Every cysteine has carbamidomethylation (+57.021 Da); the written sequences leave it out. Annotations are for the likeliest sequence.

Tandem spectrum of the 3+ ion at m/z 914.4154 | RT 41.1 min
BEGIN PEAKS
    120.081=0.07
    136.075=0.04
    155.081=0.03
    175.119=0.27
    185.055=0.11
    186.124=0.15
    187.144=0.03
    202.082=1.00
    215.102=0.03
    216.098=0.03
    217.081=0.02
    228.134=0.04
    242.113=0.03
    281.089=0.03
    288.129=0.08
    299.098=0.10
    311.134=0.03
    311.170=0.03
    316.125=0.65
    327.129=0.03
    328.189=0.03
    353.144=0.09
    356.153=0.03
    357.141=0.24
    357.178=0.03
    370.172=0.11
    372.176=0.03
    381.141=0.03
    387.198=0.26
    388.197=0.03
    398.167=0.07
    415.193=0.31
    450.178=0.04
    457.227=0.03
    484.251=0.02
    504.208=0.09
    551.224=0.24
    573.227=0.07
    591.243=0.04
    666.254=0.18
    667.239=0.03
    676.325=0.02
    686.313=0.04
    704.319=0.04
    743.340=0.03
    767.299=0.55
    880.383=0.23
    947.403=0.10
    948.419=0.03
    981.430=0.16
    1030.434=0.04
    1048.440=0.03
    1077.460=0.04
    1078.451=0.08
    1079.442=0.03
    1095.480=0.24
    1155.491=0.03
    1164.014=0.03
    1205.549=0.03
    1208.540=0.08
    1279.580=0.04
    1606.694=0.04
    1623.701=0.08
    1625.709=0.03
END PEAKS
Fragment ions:
mz,ion
175.119,y1
450.178,y3
551.224,y4
666.254,y5
767.299,y6
880.383,y7
981.430,y8
1095.480,y9
202.082,b2
316.125,b3
415.193,b4
217.081,y3-NH3++
1077.460,y9-H2O
1078.451,y9-NH3
1606.694,y15-NH3
185.055,b2-NH3
299.098,b3-NH3
398.167,b4-NH3
288.129,a3
387.198,a4
155.081,int(PG)
216.098,int(NT)
228.134,int(LN)
242.113,int(PGS)
311.170,int(NVP)
357.141,int(PGSD)
357.178,int(IGAD)
504.208,int(PGSDF)
591.243,int(PGSDFS)
120.081,F immonium
Peptide matches:
1. SNNVPGSDFSIGADTALNTITDTCDR [99%]
Mods: only the fixed ones; Elemental formula: C111H177N33O46S; Theoretical neutral mass: 2740.2246 Da; Error: -0.1 ppm; Intensity explained: 78%; Bonds covered: 11 of 25; Protein: ATP-dependent 6-phosphofructokinase, platelet type (PFKP, Q01813); Protein positions: 540-565; Precursor neutral mass: 2740.224 Da

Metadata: This sample is of Homo sapiens origin. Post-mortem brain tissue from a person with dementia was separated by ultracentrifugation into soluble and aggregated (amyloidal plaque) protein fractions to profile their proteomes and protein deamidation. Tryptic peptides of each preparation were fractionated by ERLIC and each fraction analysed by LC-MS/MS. Sample conditions: run type: fraction series; material: post-mortem brain tissue; clinical group: dementia; fraction: ERLIC fraction 15. MS2 fragmentation method: HCD.